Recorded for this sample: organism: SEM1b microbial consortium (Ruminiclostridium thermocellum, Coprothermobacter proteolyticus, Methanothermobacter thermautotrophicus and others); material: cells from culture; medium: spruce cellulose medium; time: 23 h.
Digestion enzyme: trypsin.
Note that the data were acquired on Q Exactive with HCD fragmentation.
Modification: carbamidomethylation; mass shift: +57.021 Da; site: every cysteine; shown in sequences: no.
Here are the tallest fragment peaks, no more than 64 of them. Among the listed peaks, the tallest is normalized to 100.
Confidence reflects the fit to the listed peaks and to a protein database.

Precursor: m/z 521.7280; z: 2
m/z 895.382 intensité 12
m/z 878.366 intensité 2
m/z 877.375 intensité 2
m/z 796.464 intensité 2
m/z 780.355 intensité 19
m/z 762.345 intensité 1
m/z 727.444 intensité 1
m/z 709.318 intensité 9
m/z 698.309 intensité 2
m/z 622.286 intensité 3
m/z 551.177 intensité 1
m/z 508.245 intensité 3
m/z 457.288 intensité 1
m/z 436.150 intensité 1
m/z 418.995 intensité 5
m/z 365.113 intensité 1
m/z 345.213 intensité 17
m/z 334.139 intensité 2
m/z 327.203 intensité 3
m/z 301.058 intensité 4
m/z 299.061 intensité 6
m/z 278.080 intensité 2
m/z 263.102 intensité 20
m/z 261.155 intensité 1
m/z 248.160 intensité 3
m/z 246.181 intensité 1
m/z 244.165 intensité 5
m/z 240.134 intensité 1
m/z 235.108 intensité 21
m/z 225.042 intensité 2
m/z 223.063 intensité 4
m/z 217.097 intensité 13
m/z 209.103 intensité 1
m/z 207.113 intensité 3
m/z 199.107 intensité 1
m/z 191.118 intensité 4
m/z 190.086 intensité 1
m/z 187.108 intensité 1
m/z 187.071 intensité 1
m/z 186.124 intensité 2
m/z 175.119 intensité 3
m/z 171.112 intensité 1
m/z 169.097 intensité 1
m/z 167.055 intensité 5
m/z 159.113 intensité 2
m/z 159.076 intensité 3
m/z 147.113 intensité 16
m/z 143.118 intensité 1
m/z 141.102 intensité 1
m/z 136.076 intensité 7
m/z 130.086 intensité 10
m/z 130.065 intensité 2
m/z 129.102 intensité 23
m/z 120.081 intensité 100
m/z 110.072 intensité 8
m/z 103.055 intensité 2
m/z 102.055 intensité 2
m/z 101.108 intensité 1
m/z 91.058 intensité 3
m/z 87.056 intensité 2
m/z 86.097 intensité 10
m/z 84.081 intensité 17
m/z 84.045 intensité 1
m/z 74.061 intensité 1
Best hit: FDASNM[Dioxidation]PTK - 90%
Theoretical neutral mass: 1041.4437 Da; Explained intensity: 72%; Backbone bonds with an ion: 8 of 8; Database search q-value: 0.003; Protein: 3-oxoacyl-[acyl-carrier-protein] synthase 2 (Cthe_0932, A3DDY7); Protein positions: 40-48; Taxon: Acetivibrio thermocellus; Order not shown by the fragments: none
What each peak is: y1 (147.113), y2 (248.160), y3 (345.213), y4 (508.245), y5 (622.286), y6 (709.318), y7 (780.355), y8 (895.382), b2 (263.102), b3 (334.139), y1-H2O (129.102), y1-NH3 (130.086), y3-H2O (327.203), y7-H2O (762.345), y8-H2O (877.375), a2 (235.108), internal AS (159.076), internal PT-CO (171.112), internal DA (187.071), internal PT (199.107), internal NM[Dioxidation] (278.080), internal SNM[Dioxidation] (365.113), internal ASNM[Dioxidation] (436.150), imm. T (74.061), imm. K-NH3 (84.081), imm. N (87.056), imm. K (101.108), imm. F (120.081)